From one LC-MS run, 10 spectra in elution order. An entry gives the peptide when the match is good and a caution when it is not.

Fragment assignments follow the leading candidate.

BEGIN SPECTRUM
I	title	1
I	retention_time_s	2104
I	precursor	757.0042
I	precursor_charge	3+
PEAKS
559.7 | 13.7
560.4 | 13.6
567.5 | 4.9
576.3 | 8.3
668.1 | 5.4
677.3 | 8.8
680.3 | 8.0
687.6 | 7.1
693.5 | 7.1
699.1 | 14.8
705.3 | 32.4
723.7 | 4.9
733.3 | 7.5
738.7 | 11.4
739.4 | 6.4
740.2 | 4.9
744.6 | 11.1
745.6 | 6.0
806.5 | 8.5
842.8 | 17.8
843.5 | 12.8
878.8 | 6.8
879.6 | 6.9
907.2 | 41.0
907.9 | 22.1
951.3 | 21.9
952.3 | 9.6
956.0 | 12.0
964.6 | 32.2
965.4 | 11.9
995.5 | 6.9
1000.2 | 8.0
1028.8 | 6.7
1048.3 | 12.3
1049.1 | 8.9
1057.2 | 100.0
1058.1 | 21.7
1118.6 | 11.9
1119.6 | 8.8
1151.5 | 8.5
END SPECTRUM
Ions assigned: y6 = 576.3; y7 = 677.3; y22(3+) = 705.3; y8 = 806.5; y16(2+) = 842.8; y18(2+) = 907.2; y19(2+) = 964.6; y20(2+) = 1000.2; y22(2+) = 1057.2; y11 = 1118.6; y11 iso1 = 1119.6; b13 = 1151.5
Sequence: GVGGADGAGDHQEPSQETGEATAK (very high)
Error: +0.8 ppm | Order taken from the database: G1-V2, G7-A8, G9-E13, P14-Q16, G19-K24

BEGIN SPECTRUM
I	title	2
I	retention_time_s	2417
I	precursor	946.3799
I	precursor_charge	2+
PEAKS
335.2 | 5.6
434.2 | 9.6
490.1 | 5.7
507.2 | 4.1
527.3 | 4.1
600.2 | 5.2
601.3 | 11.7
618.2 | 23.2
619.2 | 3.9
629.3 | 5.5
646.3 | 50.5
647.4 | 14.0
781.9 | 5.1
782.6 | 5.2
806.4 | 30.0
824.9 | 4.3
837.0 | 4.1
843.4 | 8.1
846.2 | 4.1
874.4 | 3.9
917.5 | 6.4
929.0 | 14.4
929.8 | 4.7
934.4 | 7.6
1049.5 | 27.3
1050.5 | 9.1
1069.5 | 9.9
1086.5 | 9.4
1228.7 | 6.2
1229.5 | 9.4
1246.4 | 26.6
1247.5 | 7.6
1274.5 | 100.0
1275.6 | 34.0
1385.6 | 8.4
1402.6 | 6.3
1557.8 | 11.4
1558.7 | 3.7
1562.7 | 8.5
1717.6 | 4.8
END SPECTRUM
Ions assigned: y2 = 335.2; y3 = 434.2; b4 = 490.1; b5-H2O = 600.2; b5-NH3 = 601.3; b5 = 618.2; b5 iso1 = 619.2; y5-NH3 = 629.3; y5 = 646.3; y5 iso1 = 647.4; y12(2+) = 781.9; y6 = 806.4; y13-H2O(2+) = 837.0; b7 = 843.4; y14(2+) = 874.4; y7-NH3 = 917.5; y7 = 934.4; y8 = 1049.5; y8 iso1 = 1050.5; b9-NH3 = 1069.5; b9 = 1086.5; b10-NH3 = 1229.5; b10 = 1246.4; b10 iso1 = 1247.5; y10 = 1274.5; y10 iso1 = 1275.6; y11-NH3 = 1385.6; y11 = 1402.6; b13 = 1557.8; b13 iso1 = 1558.7; y12 = 1562.7; b14 = 1717.6
Sequence: [Carbamidomethyl]-SGQC[Carbamidomethyl]QPQDQC[Carbamidomethyl]PDVC[Carbamidomethyl]R (moderate)

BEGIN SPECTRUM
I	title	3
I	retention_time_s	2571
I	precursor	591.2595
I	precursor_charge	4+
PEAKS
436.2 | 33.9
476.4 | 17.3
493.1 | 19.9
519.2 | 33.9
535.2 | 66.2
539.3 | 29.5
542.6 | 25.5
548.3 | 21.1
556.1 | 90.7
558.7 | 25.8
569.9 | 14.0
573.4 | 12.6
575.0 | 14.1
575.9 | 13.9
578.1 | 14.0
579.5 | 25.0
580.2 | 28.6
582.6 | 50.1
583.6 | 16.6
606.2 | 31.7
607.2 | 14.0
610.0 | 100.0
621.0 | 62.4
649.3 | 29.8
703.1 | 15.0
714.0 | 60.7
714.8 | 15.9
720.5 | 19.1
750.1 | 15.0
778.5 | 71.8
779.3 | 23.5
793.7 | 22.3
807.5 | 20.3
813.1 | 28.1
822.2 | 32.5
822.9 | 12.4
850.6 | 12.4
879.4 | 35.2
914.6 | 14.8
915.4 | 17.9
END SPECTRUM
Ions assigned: y3 = 436.2; y4 = 535.2; b8(2+) = 539.3; y5 = 606.2; y5 iso1 = 607.2; b15(3+) = 610.0; b9(2+) = 621.0; b10(2+) = 649.3; b11(2+) = 714.0; y6 = 720.5; b12(2+) = 778.5; y7 = 807.5; b13-H2O(2+) = 813.1; b13(2+) = 822.2; b14(2+) = 879.4; b15(2+) = 914.6
Sequence: [Carbamidomethyl]-KYRNPSNC[Carbamidomethyl]YGEESNAVC[Carbamidomethyl]EK (low) / K[Carbamidomethyl]YRNPSNC[Carbamidomethyl]YGEESNAVC[Carbamidomethyl]EK (very low)
The site of the modification is ambiguous.

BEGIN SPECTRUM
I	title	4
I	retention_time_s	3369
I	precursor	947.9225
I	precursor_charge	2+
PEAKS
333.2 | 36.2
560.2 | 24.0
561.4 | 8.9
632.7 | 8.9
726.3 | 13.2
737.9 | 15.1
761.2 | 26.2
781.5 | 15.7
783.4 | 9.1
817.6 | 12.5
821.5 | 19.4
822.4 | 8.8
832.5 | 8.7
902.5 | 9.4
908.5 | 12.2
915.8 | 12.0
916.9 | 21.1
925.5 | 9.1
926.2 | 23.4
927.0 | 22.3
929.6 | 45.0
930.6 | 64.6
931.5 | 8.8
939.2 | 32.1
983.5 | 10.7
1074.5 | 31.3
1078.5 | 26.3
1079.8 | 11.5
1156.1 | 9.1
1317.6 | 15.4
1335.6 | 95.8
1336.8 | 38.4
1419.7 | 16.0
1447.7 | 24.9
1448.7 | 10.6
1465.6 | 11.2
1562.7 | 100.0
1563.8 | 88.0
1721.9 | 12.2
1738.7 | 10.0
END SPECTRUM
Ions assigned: y3 = 333.2; b5 = 560.2; y5 = 561.4; b14(2+) or y13-H2O(2+) = 817.6; y7 = 821.5; y7 iso1 = 822.4; p-H2O(2+) = 939.2; b9 = 1074.5; y9 = 1078.5; y11-H2O or b11-NH3 = 1317.6; y11 = 1335.6; y11 iso1 = 1336.8; a12 = 1419.7; b12 = 1447.7; b12 iso1 = 1448.7; b13 = 1562.7; b13 iso1 = 1563.8
Sequence: ATAC[Carbamidomethyl]RPC[Carbamidomethyl]PC[Carbamidomethyl]PYIDASR (high)
Error: +1.1 ppm | Order taken from the database: A1-R5, P6-C7, P8-C9, P10-Y11, A14-R16

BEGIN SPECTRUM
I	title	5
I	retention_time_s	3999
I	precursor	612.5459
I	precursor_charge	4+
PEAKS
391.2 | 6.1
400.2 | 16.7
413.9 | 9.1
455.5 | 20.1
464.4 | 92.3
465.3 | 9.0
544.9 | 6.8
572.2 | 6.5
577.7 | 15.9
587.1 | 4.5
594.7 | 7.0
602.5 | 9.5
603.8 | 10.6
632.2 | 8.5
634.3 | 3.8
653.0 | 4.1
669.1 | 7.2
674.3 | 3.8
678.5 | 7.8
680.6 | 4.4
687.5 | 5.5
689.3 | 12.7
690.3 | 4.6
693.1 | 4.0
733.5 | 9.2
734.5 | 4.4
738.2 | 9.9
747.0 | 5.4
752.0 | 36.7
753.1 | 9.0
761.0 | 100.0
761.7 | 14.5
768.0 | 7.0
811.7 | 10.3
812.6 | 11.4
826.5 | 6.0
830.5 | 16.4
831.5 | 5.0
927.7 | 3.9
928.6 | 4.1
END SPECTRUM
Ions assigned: b6(2+) = 413.9; y8(2+) = 464.4; b8(2+) = 544.9; b9(2+) = 602.5; y5 = 632.2; b10(2+) = 653.0; y12(2+) = 680.6; b5 = 689.3; b5 iso1 = 690.3; y6 = 733.5; y6 iso1 = 734.5; y13(2+) = 738.2; b12-H2O(2+) = 752.0; b12(2+) = 761.0; y14(2+) = 811.7; y7-H2O = 812.6; b6 = 826.5; y7 = 830.5; y7 iso1 = 831.5; y8 = 927.7
Sequence: [Carbamidomethyl]-NRDFVHFDDTSEPPTETVRK (low) / NRD[Carbamidomethyl]FVHFDDTSEPPTETVRK (very low)
The site of the modification is ambiguous.

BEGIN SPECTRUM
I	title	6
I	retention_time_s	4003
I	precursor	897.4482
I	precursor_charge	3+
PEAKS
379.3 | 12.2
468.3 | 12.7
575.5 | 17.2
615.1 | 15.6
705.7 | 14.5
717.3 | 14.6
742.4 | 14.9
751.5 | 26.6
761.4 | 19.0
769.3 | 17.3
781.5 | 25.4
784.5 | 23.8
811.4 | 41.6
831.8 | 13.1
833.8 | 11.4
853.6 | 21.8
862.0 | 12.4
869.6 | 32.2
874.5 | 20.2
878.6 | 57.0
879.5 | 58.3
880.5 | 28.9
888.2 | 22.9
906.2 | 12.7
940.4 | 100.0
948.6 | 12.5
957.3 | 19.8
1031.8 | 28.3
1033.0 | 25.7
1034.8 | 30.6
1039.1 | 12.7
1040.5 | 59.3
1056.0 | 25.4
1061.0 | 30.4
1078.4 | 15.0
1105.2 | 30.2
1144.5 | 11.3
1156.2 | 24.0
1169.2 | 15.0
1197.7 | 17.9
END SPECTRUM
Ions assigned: y15(2+) = 717.3; b10 = 811.4; y19(2+) = 940.4; y10 = 948.6; y21(2+) = 1040.5; y22(2+) = 1105.2; b13-NH3 = 1144.5; y24(2+) = 1169.2; y25(2+) = 1197.7
Sequence: AAGPGGAEAEPPRPQLN[Deamidated]GAPGEPAPAGPR (high)
Error: +0.7 ppm | Order taken from the database: A1-P4, G6-A7, A9-E10, P11-P14, Q15-A19, P20-R29

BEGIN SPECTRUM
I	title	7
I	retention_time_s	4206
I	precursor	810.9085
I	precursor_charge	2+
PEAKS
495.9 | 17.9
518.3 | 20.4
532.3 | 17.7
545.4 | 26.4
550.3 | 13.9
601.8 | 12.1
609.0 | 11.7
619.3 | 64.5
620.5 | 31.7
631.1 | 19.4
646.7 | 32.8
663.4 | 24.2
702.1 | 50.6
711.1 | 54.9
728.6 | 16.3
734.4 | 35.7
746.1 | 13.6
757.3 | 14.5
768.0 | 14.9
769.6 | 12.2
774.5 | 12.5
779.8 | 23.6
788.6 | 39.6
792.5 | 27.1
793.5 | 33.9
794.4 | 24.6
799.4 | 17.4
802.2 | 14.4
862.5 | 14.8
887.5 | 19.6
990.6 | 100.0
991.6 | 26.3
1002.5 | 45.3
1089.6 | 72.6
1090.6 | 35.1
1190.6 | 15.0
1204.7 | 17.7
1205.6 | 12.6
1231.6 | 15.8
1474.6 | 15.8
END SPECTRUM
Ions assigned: y9(2+) = 495.9; y5 = 518.3; b5 = 532.3; y10(2+) = 545.4; y6 = 619.3; y6 iso1 = 620.5; y12(2+) = 646.7; y13(2+) = 711.1; y7 = 734.4; b7-NH3 = 799.4; p-H2O(2+) = 802.2; b8 = 887.5; y9 = 990.6; y9 iso1 = 991.6; b9 = 1002.5; y10 = 1089.6; y10 iso1 = 1090.6; b11 = 1190.6; y11 = 1204.7; y11 iso1 = 1205.6; b14 = 1474.6
Sequence: SLESDVK[Carbamidomethyl]ADTSGNLK (moderate)

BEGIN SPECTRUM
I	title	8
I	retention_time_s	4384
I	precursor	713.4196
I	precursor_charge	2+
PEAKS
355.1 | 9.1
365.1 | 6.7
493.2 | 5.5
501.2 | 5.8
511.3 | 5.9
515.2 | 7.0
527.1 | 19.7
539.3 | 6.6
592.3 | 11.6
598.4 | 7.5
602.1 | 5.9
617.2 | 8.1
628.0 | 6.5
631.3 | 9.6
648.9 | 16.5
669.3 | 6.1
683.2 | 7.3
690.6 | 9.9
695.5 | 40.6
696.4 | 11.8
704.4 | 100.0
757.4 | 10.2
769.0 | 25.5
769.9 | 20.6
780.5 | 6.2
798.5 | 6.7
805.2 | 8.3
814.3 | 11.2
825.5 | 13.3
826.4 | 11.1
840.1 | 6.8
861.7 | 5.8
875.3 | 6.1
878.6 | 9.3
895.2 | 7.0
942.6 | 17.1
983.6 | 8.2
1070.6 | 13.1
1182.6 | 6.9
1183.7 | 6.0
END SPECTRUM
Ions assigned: y5 = 515.2; y9-H2O(2+) = 527.1; y10(2+) or b10(2+) = 592.3; y11(2+) = 648.9; b5 = 669.3; p-H2O(2+) = 704.4; y7 = 757.4; b6-H2O = 780.5; b6 = 798.5; y8 = 942.6; y9 = 1070.6; b10 = 1182.6
Sequence: ELIQK[Carbamidomethyl]ELTIGPK (moderate) / ELIQKE[Carbamidomethyl]LTIGPK (very low)
The site of the modification is ambiguous.

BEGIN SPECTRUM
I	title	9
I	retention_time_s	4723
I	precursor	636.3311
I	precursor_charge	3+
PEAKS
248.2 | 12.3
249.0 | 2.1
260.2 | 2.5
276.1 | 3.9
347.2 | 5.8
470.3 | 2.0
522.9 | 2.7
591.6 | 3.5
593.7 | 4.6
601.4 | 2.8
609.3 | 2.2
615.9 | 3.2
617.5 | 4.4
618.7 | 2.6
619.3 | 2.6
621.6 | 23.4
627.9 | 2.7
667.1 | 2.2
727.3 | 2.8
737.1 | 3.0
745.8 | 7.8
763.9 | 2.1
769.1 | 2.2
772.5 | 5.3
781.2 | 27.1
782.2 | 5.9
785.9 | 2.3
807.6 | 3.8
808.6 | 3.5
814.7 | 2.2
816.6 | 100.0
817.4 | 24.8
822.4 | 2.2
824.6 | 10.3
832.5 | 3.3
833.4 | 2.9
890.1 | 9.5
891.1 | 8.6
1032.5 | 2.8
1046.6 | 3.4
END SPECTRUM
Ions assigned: a2 = 248.2; y2 = 260.2; b2 = 276.1; b3 = 347.2; y13(2+) = 781.2; y14(2+) = 816.6; b14(2+) = 824.6; y15(2+) = 890.1; b9 = 1032.5
Sequence: [Carbamidomethyl]-AFAAQEDLEKTKEELK (very low)

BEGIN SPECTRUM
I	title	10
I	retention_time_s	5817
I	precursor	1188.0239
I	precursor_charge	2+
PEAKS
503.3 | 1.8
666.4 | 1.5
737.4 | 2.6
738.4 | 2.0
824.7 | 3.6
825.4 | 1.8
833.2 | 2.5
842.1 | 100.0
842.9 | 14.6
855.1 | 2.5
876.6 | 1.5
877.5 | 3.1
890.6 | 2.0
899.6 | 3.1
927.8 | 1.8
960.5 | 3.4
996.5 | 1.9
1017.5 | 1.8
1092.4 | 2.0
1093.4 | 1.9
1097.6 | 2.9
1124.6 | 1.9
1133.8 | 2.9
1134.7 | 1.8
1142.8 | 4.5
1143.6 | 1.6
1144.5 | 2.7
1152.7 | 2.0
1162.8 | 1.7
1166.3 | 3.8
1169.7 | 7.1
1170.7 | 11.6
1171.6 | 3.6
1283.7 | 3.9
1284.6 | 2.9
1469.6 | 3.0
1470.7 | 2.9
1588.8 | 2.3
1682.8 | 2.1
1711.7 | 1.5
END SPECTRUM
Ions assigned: y5 = 666.4; y6 = 737.4; y14(2+) = 842.1; y15(2+) = 899.6; y8 = 996.5; b10 = 1092.4; y9 = 1097.6; y10 = 1283.7; y10 iso1 = 1284.6; y12 = 1469.6; y12 iso1 = 1470.7; y14 = 1682.8
Sequence: C[Carbamidomethyl]TC[Carbamidomethyl]VGN[Deamidated]GRGEWTC[Carbamidomethyl]VAYSQLR (very high)
Error: +3.4 ppm | Order taken from the database: C1-G5, G7-R8, G9-E10, C13-V14, Y16-R20

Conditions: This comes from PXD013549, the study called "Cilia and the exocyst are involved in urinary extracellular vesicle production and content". Material from Canis lupus familiaris was analysed. Recorded for this sample: strain: MDCK; material: extracellular vesicles from conditioned medium; medium: MEM with 5% exosome-depleted FBS; extract: ultracentrifugation pellet, tryptic digest. Protein cleavage by trypsin. Acquisition was done on LTQ Orbitrap Elite. Expect fragment mass errors of up to 0.5 m/z.